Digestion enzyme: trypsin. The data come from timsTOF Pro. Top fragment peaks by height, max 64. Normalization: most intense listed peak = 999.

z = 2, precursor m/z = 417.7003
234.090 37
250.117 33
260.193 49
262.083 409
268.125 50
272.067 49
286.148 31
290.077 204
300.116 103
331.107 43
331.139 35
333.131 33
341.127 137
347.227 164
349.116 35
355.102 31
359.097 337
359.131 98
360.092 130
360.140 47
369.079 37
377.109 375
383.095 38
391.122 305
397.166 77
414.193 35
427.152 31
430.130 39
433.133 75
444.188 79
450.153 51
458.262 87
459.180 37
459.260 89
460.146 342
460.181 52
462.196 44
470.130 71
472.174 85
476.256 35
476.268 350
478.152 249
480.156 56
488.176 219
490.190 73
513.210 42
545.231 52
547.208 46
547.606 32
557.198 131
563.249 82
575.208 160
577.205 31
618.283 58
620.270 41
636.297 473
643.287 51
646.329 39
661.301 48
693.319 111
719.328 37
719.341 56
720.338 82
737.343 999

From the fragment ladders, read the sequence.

The precursor appears at m/z 417.7003 with charge 2+; its neutral mass is 833.386 Da.

Starting from water plus a proton (19.018), the y series reads from the C-terminus:
y2 260.193: +241.175 = a gap, perhaps K + L/I
y3 347.227: +87.034 = S
y4 476.268: +129.041 = E
y5 636.297: +160.029 = C(+57.02)
y6 737.343: +101.046 = T
Gap from the last y ion to MH+: 97.05 = P

b-ion ladder, read starting at the N-terminus, from a single proton (1.007):
b 359.131: +358.124 = a gap, not read here
b 488.176: +129.045 = E
b 575.208: +87.032 = S
Delta mass, final b ion to full peptide (MH+ minus water): 241.17 = a gap, perhaps K + L/I

Putting the steps together: PTC(cam)ES[241.175]. This is not a full sequence.

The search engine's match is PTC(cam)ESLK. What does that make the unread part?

241.175: LK, 241.179 by calculation
The peptide's calculated mass is 833.395 Da.

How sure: confident
Matched peaks:
m/z 260.193: y2+
m/z 331.139: a3+
m/z 341.127: b3-H2O+
m/z 347.227: y3+
m/z 359.097: internal C(cam)ES-H2O
m/z 359.131: b3+
m/z 377.109: internal C(cam)ES
m/z 391.122: internal TC(cam)E
m/z 458.262: y4-H2O+
m/z 460.181: a4+
m/z 476.268: y4+
m/z 488.176: b4+
m/z 490.190: internal C(cam)ESL
m/z 557.198: b5-H2O+
m/z 575.208: b5+
m/z 618.283: y5-H2O+
m/z 636.297: y5+
m/z 719.341: y6-H2O+
m/z 737.343: y6+